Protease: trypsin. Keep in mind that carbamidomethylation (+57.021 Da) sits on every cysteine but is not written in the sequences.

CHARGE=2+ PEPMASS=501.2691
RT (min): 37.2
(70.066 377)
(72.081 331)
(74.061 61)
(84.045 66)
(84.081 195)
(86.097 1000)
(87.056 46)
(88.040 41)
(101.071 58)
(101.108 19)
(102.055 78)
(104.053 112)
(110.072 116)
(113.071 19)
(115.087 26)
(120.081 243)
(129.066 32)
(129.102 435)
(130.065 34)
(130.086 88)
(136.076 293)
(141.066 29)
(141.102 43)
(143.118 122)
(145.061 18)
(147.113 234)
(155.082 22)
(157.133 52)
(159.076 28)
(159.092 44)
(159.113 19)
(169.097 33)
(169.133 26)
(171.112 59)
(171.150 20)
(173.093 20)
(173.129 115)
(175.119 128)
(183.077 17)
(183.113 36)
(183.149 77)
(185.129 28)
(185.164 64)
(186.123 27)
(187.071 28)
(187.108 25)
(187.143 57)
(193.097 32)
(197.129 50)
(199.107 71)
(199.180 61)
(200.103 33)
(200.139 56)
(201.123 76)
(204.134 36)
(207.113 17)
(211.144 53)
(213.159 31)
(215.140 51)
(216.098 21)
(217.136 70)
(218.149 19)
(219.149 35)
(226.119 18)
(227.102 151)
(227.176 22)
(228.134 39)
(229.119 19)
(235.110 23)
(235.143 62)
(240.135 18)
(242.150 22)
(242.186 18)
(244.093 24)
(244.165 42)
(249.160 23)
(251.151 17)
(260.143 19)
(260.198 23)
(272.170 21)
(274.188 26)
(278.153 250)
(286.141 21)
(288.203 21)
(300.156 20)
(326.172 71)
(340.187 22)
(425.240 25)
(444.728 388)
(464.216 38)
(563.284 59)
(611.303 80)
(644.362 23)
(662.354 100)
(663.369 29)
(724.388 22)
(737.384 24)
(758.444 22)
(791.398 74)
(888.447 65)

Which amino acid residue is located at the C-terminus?
It is lysine (K).

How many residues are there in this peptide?
Residues: 9.

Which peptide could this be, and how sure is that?
LPEVVDAMK (prob. 99%)

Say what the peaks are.
m/z 86.097: imm. L/I
m/z 129.102: y1-H2O
m/z 444.728: y8++
m/z 70.066: imm. P
m/z 72.081: imm. V
m/z 278.153: y2
m/z 147.113: y1
m/z 84.081: imm. K-NH3
m/z 227.102: int. PE
m/z 104.053: imm. M
m/z 662.354: y6
m/z 130.086: y1-NH3
m/z 611.303: int. PEVVDA
m/z 102.055: imm. E
m/z 183.149: a2
m/z 201.123: int. EV-CO
m/z 791.398: y7
m/z 199.107: int. PE-CO
m/z 326.172: int. PEV
m/z 84.045: imm. E-H2O
m/z 888.447: y8
m/z 563.284: y5
m/z 211.144: b2
m/z 88.040: imm. D
m/z 464.216: y4
m/z 159.076: int. DA-CO
m/z 187.071: int. DA
m/z 425.240: int. PEVV
m/z 724.388: b7
m/z 340.187: b3
m/z 286.141: int. VDA
m/z 229.119: int. EV
m/z 101.108: imm. K
m/z 260.143: y2-H2O

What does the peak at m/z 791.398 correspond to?
The ion y7 accounts for m/z 791.398: the last 7 residues (EVVDAMK), charge 1+.